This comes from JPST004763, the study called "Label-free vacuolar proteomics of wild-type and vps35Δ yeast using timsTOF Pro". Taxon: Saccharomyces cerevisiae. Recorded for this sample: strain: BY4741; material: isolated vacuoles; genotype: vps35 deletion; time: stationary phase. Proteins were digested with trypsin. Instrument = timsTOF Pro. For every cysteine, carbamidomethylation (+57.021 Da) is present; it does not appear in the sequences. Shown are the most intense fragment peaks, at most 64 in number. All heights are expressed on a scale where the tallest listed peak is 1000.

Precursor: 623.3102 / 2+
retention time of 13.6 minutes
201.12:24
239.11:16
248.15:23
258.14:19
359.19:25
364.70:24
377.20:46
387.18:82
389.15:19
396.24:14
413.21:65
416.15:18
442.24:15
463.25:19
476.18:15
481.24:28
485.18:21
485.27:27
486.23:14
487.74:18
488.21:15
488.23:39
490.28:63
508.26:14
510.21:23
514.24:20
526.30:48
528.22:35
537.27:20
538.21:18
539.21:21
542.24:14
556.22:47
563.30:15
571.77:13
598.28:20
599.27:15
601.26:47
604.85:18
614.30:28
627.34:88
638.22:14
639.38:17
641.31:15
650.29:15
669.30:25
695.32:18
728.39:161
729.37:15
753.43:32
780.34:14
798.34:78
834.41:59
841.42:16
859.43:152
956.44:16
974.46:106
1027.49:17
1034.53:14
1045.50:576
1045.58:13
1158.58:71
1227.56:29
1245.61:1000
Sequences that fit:
  SIADMTHLETK (prob. 0.99)
PTMs: none | Monoisotopic mass: 1244.6071 Da | Bond coverage: 8 of 10 | From protein: E3 ubiquitin-protein ligase BRE1 (BRE1, Q07457) | Location: 581-591 | Neutral mass: 1244.606 Da
Assignments:
201.12,b2
239.11,internal TH
359.19,y3-H2O
364.70,y6++
377.20,y3
387.18,b4
481.24,internal THLE
485.18,internal DMTH
487.74,y8++
490.28,y4
514.24,y9-H2O++
601.26,b6-H2O
614.30,precursor-H2O++
627.34,y5
728.39,y6
841.42,y7-H2O
859.43,y7
956.44,y8-H2O
974.46,y8
1027.49,y9-H2O
1045.50,y9
1158.58,y10
1245.61,precursor